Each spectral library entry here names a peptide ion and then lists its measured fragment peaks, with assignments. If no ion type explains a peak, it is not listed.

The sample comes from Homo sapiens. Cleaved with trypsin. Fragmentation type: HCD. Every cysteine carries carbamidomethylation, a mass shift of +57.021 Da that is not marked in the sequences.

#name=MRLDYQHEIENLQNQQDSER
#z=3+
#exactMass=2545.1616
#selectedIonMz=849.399
#Peak m/z	int	Annotation
101.0719	5	imm(Q)
102.0561	5	imm(E)
110.0721	52	imm(H)
136.0764	16	imm(Y)
158.0933	5	y(1)-NH3
175.1196	21	y(1)
356.1944	6	internal-NLQ
391.1953	22	y(3)
472.7271	48	b(7)²⁺
506.2245	12	y(4)
516.2626	20	b(4)
537.2469	100	b(8)²⁺
593.7904	38	b(9)²⁺
634.2805	5	y(5)
658.3125	28	b(10)²⁺
679.3240	8	b(5)
706.8223	14	b(11)-NH3²⁺
715.3335	54	b(11)²⁺
762.3376	6	y(6)
763.3604	5	b(12)-NH3²⁺
771.8744	26	b(12)²⁺
779.3873	5	a(6)
807.3843	75	b(6)
827.3913	7	b(13)-NH3²⁺
835.9091	5	b(13)²⁺
876.3815	45	y(7)
944.4542	18	b(7)
987.4176	23	y(8)-NH3
1004.4477	30	y(8)
1073.4844	15	b(8)
1117.5338	18	y(9)
1231.5641	12	y(10)
1360.6338	21	y(11)
1473.6882	12	y(12)
Probability: 0.99

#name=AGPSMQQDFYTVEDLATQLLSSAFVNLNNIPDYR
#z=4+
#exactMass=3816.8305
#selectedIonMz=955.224
#Peak m/z	int	Annotation
120.0816	27	imm(F)
136.0761	14	imm(Y)
173.1291	9	internal-TV-CO
175.1201	11	y(1)
200.1401	3	internal-NL-CO
201.1252	11	internal-TV
228.1355	6	internal-NL
229.1191	7	internal-VE
230.1151	7	internal-TQ
242.1508	3	internal-QL
245.0781	3	internal-ED
338.1835	88	y(2)
342.1772	4	internal-NLN
343.1995	7	internal-TQL
344.1472	9	internal-VED
426.1827	3	b(5)-H2O
444.1917	3	b(5)
445.1954	11	internal-TVED
533.2369	3	y(4)-NH3
550.2648	100	y(4)
572.2519	10	b(6)
663.3564	12	y(5)
700.3129	7	b(7)
777.3918	18	y(6)
815.3240	8	b(8)
874.4102	6	y(7)-NH3
891.4368	35	y(7)
962.4059	17	b(9)
1004.5140	11	y(8)
1101.5421	3	y(9)-NH3
1108.4578	3	b(10)-NH3
1118.5634	25	y(9)
1125.4746	15	b(10)
1208.5125	10	b(11)-H2O
1217.6202	7	y(10)
1226.5167	7	b(11)
1325.5956	3	b(12)
1326.5942	3	b(12) 13C
1364.7084	6	y(11)
1569.6478	7	b(14)
Probability: 0.99

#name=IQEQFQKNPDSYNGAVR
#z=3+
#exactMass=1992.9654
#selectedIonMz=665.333
#Peak m/z	int	Annotation
101.0716	14	imm(Q)
120.0815	26	imm(F)
129.0667	9	internal-GA
136.0762	9	imm(Y)
175.1193	22	y(1)
212.1039	6	internal-NP
213.0876	14	internal-PD
225.1237	18	b(2)-NH3
230.1140	21	internal-QE-CO
240.0991	12	internal-QE-H2O
242.1508	44	b(2)
257.1617	7	y(2)-NH3
258.1086	16	internal-QE
276.1353	22	internal-QF
371.1931	10	b(3)
402.2472	17	y(4)
489.7383	9	y(9)²⁺
516.2900	32	y(5)
518.2750	7	internal-FQKN
679.3574	20	y(6)
748.3745	7	y(13)²⁺
749.3669	5	y(7)-NH3
766.3868	70	y(7)
803.8845	9	y(14)-NH3²⁺
867.9085	6	y(15)-H2O²⁺
868.4116	14	y(15)-NH3²⁺
876.9203	13	y(15)²⁺
881.4135	24	y(8)
932.4350	10	y(16)-NH3²⁺
978.4666	100	y(9)
1016.5178	6	b(8)
1075.4868	6	y(10)-NH3
1092.5093	33	y(10)
Probability: 0.99